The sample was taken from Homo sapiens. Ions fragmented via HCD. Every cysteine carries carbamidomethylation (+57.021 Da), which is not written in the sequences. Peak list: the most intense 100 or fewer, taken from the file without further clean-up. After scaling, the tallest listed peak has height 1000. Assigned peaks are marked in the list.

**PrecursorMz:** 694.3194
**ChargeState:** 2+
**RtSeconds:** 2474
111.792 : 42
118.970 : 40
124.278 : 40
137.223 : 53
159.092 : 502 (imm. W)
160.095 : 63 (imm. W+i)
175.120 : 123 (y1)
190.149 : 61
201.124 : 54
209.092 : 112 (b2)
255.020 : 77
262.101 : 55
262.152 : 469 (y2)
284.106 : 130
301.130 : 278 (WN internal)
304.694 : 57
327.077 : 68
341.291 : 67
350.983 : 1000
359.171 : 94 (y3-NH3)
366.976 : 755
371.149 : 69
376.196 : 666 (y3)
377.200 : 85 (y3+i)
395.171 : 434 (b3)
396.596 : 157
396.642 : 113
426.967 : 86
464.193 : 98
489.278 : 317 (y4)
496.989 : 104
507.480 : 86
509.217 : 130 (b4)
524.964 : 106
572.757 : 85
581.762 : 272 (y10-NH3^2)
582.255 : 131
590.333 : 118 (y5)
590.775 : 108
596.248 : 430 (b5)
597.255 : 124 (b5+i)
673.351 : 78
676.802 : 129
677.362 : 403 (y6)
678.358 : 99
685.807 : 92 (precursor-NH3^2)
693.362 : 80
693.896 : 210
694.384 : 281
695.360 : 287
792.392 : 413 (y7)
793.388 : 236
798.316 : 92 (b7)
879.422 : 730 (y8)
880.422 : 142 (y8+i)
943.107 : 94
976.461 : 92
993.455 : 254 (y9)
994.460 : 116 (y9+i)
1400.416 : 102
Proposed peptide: [Gln->pyro-Glu]-QPWNSDSTLNSR, probability 0.99
Modifications: cyclisation to pyroglutamate on the N-terminus | Molecular formula: C58H86N18O22 | Theoretical neutral mass: 1386.6164 Da | From protein: Rac GTPase-activating protein 1 (RACGAP1, Q9H0H5) | Position in protein: 253-264 | Organism: Homo sapiens | Residues whose order the peaks leave open: Q1-P2